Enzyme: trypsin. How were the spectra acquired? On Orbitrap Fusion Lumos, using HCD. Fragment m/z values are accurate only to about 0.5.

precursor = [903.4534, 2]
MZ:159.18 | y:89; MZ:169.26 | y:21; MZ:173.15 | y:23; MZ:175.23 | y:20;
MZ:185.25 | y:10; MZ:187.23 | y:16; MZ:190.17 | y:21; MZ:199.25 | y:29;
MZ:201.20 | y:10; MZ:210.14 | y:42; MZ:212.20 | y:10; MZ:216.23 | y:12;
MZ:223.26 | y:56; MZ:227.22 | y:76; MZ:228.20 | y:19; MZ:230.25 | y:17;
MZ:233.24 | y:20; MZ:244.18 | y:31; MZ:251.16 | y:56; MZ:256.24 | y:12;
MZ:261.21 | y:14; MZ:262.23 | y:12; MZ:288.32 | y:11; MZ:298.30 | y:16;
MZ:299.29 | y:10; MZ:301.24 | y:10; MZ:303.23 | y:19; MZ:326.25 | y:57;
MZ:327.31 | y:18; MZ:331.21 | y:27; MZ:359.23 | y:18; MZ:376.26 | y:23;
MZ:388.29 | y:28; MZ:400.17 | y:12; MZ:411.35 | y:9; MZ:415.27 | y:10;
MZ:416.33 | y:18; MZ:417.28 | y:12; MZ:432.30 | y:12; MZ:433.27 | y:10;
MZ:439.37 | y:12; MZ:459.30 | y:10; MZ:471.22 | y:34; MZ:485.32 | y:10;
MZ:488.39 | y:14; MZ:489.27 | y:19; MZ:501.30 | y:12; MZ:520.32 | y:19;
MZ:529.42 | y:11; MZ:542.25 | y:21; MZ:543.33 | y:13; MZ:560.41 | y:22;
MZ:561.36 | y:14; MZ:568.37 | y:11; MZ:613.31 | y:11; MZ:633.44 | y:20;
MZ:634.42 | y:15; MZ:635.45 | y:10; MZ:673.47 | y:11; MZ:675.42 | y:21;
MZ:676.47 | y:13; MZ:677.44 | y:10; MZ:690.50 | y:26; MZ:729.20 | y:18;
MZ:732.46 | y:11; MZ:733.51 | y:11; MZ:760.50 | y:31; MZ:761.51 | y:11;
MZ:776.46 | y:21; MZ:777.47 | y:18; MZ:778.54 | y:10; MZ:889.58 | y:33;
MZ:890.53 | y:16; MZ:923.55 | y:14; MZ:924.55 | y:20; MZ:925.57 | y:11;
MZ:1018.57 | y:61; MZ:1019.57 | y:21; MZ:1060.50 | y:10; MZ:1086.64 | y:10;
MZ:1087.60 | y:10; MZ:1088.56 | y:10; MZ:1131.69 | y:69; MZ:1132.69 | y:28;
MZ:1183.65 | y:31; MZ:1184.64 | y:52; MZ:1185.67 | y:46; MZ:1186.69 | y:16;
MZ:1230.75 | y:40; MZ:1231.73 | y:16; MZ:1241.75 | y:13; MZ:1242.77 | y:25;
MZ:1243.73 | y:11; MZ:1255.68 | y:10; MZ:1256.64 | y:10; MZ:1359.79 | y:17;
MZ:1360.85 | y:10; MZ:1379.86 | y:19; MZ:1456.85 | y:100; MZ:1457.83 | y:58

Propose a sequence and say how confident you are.
#1 SYVPEVIEESLQEQR, probability 99%

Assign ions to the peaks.
- y(1), 175.23
- a(2), 223.26
- b(2)-H2O, 233.24
- b(2), 251.16
- y(2), 303.23
- y(3)-NH3, 415.27
- y(3), 432.30
- y(4), 560.41
- y(5), 673.47
- b(6), 675.42
- y(12)++, 729.20
- y(6), 760.50
- y(6) 13C, 761.51
- y(7), 889.58
- y(7) 13C, 890.53
- y(8), 1018.57
- y(8) 13C, 1019.57
- y(9), 1131.69
- y(9) 13C, 1132.69
- y(10), 1230.75
- y(10) 13C, 1231.73
- y(11), 1359.79
- y(11) 13C, 1360.85
- y(12), 1456.85
- y(12) 13C, 1457.83

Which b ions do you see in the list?
b2 and b6.

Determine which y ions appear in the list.
y1, y2, y3, y4, y5, y6, y7, y8, y9, y10, y11 and y12.

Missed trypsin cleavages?
No missed sites.

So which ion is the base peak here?
The identity of the m/z 1456.85 peak is y(12): the last 12 residues (PEVIEESLQEQR), charge 1+.